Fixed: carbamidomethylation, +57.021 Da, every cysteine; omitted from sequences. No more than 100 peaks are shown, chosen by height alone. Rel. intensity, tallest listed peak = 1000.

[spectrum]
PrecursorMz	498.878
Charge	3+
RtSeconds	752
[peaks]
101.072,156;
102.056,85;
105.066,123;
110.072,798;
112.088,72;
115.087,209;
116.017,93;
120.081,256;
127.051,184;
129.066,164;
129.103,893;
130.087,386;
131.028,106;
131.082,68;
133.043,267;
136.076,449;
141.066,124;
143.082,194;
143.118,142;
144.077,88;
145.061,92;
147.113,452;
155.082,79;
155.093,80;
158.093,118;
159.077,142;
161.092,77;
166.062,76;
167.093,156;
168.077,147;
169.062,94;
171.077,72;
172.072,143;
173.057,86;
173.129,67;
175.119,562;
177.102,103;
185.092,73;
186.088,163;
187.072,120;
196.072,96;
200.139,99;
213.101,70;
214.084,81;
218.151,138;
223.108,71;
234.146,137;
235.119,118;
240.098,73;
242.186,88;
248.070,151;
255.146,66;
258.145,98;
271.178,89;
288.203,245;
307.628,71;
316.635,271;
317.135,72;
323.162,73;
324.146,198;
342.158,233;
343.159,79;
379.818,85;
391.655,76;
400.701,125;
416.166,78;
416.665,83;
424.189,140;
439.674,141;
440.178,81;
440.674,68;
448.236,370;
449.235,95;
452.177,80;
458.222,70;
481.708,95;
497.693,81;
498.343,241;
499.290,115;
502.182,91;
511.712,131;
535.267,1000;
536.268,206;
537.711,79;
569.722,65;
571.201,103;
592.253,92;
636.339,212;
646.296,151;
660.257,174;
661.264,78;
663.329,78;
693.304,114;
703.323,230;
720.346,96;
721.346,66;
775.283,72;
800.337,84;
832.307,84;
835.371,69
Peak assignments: immonium Q at 101.07, immonium H at 110.07, immonium R-NH3 at 112.09, immonium F at 120.08, immonium C(cam) at 133.04, y1-NH3 at 158.09, y1 at 175.12, a2 at 177.10, y2-NH3 at 271.18, y2 at 288.20, y5-H2O^2 at 323.16, b3-H2O at 324.15, b3 at 342.16, b3 13C at 343.16, y3 at 448.24, y3 13C at 449.24, b4 at 502.18, y4 at 535.27, y4 13C at 536.27, y5-NH3 at 646.30, b6 at 660.26, b6 13C at 661.26, y5 at 663.33, y6-NH3 at 703.32, y6 at 720.35, y6 13C at 721.35, b7 at 775.28, b8 at 832.31, y7 at 835.37
Candidates:
1. GFHCSADGQSCIR [confident, 99%]
Elemental formula: C59H91N21O21S2 | Monoisotopic mass: 1493.6140 Da | Bonds covered: 9 of 12 | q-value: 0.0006 | Protein: Progranulin (PAL_GLEAN10004241, L5KTN6) | Protein's organism: Pteropus alecto | Measured neutral mass: 1493.612 Da | Residues whose order the peaks leave open: G1-H3, S5-A6

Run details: Sample source (organism): Pteropus alecto. Recorded for this sample: strain: PaKi (bat kidney cell line); material: cell lysate immunoprecipitate; treatment: Sindbis virus (SINV-GFP) infection; dose: MOI 0.5; time: 24 h post infection; extract: IgG control pull-down. The proteins were cleaved with trypsin. Instrument: Q Exactive HF; fragmentation: HCD.